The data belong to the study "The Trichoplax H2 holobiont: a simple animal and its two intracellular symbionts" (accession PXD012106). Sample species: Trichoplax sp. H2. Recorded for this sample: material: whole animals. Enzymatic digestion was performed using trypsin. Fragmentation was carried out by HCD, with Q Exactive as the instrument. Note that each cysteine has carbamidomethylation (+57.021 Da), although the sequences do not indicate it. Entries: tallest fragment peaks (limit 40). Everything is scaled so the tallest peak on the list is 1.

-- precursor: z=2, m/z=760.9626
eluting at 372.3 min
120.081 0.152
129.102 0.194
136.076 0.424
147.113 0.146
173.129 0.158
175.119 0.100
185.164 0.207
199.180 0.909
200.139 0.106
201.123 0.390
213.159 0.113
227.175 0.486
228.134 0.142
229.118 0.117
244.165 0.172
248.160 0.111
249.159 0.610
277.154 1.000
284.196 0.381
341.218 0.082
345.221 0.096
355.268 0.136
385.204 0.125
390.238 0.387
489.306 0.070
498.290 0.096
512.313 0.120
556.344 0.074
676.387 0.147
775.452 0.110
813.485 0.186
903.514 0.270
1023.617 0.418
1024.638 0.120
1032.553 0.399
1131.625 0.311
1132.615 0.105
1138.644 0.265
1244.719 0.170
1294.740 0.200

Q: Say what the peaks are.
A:
129.102 → y1-H2O
147.113 → y1
199.180 → a2
227.175 → b2
244.165 → y2
284.196 → b3
385.204 → internal IGVD
498.290 → b5
512.313 → y10²⁺
556.344 → y5
813.485 → y8
1023.617 → y10
1138.644 → y11
1294.740 → y13

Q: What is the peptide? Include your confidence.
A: {"IIGVDPLGSILAQPK": "90%"}
Likely interfering peptide: IYLVEGAVSDLITK, charge 2, m/z 760.93; its peaks: y2 248.160, b2 277.154, b3 390.238, b4 489.306, y6 676.387, y7 775.452, y9 903.514, y10 1032.553, y11 1131.625